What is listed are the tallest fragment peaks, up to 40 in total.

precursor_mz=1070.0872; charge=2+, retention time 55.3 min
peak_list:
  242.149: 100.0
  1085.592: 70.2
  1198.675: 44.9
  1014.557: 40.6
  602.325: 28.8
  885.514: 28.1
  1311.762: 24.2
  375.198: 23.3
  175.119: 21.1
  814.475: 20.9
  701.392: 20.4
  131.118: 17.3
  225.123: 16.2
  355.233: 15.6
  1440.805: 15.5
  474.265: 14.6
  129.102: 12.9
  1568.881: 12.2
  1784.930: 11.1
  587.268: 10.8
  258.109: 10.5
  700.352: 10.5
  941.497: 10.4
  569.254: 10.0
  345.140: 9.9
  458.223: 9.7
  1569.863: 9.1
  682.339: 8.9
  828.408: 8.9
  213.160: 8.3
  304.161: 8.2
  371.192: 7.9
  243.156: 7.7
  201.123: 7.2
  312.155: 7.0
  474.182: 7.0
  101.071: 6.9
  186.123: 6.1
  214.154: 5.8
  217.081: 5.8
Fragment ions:
101.071,Q immonium
175.119,y1
201.123,int. IS
213.160,int. LV
214.154,a2
217.081,int. SE
225.123,b2-NH3
242.149,b2
258.109,int. EQ
304.161,y2
345.140,int. SEQ
355.233,b3
371.192,int. QEL
375.198,y3
458.223,int. QISE
474.182,int. SEQE
474.265,y4
602.325,y5
682.339,b6-NH3
701.392,y6
814.475,y7
828.408,b7
885.514,y8
941.497,b8
1014.557,y9
1085.592,y10
1198.675,y11
1311.762,y12
1440.805,y13
1784.930,y16
Best candidate: LQISEQELLAEALVQVAER (firm)
Theoretical neutral mass: 2138.1583 Da; Matched intensity: 86%; Cleavages seen: 15 of 18; Precursor neutral mass: 2138.160 Da; Order not fixed by the main ion series: L1-Q2, S4-Q6

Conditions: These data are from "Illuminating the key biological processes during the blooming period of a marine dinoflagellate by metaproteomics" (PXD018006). Origin (species): Prorocentrum donghaiense. Trypsin digestion, Strata-X C18 desalting, high-pH reversed-phase fractionation into 10 fractions, each analysed twice by nano-LC-MS/MS on a Q Exactive HF, data-dependent top-30 acquisition, label-free. Proteins were subjected to digestion with trypsin. Precursors were fragmented using HCD; instrument: Q Exactive HF.